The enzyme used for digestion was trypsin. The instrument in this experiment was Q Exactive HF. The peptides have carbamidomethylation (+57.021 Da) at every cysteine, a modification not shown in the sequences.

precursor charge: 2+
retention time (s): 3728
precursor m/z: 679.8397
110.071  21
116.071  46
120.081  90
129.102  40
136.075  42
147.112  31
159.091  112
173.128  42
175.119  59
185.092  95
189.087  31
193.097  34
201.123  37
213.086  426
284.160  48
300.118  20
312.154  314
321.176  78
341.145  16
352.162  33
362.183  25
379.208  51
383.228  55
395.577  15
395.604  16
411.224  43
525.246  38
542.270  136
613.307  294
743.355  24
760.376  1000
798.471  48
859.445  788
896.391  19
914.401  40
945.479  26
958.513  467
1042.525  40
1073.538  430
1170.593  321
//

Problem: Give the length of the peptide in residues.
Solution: It has 12 residues.

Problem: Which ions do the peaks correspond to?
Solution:
120.081,imm. F
136.075,imm. Y
175.119,y1
185.092,internal SP
189.087,b2
213.086,internal PD
300.118,internal SPD
312.154,internal PDV
362.183,y3-NH3
379.208,y3
411.224,internal PDVV
525.246,y4-NH3
542.270,y4
613.307,y5
743.355,y6-NH3
760.376,y6
859.445,y7
958.513,y8
1073.538,y9
1170.593,y10

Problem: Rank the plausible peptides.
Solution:
  TSPDVVFAYGFR (99%)